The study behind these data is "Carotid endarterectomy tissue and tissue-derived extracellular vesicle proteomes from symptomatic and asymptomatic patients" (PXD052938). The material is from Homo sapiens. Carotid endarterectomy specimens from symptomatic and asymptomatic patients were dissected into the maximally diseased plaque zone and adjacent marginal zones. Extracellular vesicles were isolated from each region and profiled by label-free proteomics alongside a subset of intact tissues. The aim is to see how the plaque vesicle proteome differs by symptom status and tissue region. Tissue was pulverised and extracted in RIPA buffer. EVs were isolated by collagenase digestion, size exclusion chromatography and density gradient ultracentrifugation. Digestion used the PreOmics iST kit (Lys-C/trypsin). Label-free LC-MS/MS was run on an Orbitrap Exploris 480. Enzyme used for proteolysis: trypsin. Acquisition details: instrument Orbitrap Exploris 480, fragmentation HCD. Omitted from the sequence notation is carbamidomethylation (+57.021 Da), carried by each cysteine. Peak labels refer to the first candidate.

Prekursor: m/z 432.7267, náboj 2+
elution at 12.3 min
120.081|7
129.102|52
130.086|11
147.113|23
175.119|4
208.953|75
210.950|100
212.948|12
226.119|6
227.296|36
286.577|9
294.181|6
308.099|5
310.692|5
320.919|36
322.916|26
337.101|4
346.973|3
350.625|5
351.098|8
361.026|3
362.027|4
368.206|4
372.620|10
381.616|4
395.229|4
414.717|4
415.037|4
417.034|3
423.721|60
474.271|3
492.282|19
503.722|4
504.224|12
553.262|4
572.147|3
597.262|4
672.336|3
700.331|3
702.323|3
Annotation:
  147.11 y1
  294.18 y2
  395.23 y3
  492.28 y4
  310.69 y5++
  368.21 y6++
  129.10 y1-H2O
  130.09 y1-NH3
  474.27 y4-H2O
  553.26 b5-H2O
  700.33 b6-H2O
  423.72 parent-H2O++
  120.08 F immonium
Call: EDKPTFK (confidence 0.99)
Modifications: none
Mass error: -0.0 ppm
Share of listed intensity explained: 34%
Protein's organism: Homo sapiens
Peptide ends: one end was not made by the enzyme
Order taken from the database: none